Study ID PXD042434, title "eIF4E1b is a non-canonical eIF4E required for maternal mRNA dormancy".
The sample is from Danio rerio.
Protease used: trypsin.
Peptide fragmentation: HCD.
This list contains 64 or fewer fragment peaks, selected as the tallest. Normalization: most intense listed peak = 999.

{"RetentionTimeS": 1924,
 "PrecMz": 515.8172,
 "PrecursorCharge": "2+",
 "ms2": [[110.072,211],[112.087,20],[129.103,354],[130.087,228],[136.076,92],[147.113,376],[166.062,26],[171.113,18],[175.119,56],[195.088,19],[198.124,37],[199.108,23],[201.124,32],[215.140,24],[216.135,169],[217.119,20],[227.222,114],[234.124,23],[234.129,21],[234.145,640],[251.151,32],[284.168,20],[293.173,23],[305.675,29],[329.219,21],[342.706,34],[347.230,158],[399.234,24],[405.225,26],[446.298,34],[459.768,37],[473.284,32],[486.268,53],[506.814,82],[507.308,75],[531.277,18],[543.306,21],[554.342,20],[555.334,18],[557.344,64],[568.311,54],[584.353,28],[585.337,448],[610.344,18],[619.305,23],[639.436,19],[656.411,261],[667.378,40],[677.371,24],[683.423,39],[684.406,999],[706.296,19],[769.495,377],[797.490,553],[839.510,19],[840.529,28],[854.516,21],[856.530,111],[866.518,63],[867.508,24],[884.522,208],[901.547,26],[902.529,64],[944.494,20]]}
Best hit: RLESVVLSK
Confidence: very high
PTMs: none
Formula: C45H83N13O14
Monoisotopic mass: 1029.6182 Da
Precursor mass error: +1.6 ppm
Bonds covered: 6 of 8
Order not shown by the fragments: R1-E3
Peak assignments: imm(R-17) (112.087), y1-18 (129.103), y1-17 (130.087), y1 (147.113), int LS (201.124), y4-17^2+ (215.140), y2-18 (216.135), y2-17 (217.119), y2 (234.145), b5-18^2+ (284.168), b5^2+ (293.173), y3-18 (329.219), b6^2+ (342.706), y3 (347.230), b3 (399.234), y4 (446.298), b4 (486.268), precursor-18^2+ (506.814), precursor-17^2+ (507.308), a5 (557.344), b5-17 (568.311), b5 (585.337), a6 (656.411), b6-17 (667.378), b6 (684.406), a7 (769.495), b7 (797.490), a8 (856.530), b8-18 (866.518), b8 (884.522)